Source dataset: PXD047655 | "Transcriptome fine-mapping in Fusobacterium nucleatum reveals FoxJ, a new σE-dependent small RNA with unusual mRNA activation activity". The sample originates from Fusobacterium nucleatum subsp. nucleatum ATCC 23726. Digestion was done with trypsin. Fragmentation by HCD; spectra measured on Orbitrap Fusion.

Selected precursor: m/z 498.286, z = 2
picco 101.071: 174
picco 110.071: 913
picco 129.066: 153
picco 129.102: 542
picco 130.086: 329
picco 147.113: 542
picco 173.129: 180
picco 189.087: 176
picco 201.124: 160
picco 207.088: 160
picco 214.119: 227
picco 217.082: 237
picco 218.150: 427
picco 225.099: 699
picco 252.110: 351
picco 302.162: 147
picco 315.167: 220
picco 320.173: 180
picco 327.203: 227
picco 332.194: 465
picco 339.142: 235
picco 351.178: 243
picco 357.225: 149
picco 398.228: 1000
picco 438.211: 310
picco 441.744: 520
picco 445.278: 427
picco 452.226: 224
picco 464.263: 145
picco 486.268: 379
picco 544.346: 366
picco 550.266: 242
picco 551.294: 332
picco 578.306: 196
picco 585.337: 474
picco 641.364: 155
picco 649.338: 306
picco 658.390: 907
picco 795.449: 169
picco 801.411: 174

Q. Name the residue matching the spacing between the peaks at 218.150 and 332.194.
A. The gap comes to 114.044. The residue that fits is asparagine (N), residue mass 114.043.

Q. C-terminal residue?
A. Lysine, i.e. K.

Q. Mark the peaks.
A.
mz,ion
110.071,H immonium
129.102,y1-H2O
130.086,y1-NH3
147.113,y1
173.129,a2
201.124,b2
207.088,int. SH-H2O
214.119,int. NV
218.150,y2
225.099,int. SH
252.110,int. HN
315.167,y3-NH3
320.173,b3-H2O
327.203,int. NVL
332.194,y3
339.142,int. SHN
351.178,int. HNV
398.228,y7(2+)
438.211,int. SHNV
441.744,y8(2+)
445.278,y4
452.226,b4
464.263,int. HNVL
544.346,y5
551.294,b5
641.364,y6-NH3
658.390,y6
795.449,y7

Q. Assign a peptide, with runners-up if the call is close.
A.
1. ISHNVLNAK | confident, 99%

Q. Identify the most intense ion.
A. m/z 398.228: y7(2+), the last 7 residues (HNVLNAK), charge 2+.